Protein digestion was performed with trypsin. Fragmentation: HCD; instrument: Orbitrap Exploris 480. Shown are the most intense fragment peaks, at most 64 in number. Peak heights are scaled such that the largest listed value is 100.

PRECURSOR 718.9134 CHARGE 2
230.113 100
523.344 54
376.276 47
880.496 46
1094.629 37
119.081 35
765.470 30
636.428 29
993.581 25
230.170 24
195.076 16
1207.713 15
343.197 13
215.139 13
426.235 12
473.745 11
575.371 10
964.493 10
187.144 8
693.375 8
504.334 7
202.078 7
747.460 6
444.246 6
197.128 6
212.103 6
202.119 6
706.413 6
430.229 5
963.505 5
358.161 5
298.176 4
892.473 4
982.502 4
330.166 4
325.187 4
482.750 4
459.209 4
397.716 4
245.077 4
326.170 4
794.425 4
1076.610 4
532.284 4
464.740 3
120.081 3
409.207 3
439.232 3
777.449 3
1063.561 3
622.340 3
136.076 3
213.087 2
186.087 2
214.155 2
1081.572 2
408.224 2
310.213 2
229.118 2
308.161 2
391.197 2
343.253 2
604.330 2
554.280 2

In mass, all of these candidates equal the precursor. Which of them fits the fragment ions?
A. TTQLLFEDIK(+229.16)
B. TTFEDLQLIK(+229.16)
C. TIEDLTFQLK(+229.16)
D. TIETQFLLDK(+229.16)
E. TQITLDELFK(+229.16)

Final answer: E, TQITLDELFK(+229.16). b and y ions matched in the spectrum: 4 for A, 1 for B, 3 for C, 2 for D and 11 for E.

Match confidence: very high
Fragment annotation:
376.276  y1
523.344  y2
636.428  y3
765.470  y4
880.496  y5
993.581  y6
1094.629  y7
1207.713  y8
230.113  b2
343.197  b3
444.246  b4
747.460  y4-H2O
1076.610  y7-H2O
212.103  b2-H2O
213.087  b2-NH3
325.187  b3-H2O
326.170  b3-NH3
426.235  b4-H2O
202.119  a2
187.144  internal IT-CO
197.128  internal IT-H2O
215.139  internal IT
229.118  internal LD
245.077  internal DE
330.166  internal TLD
358.161  internal LDE
459.209  internal TLDE
120.081  imm F
230.170  intact tag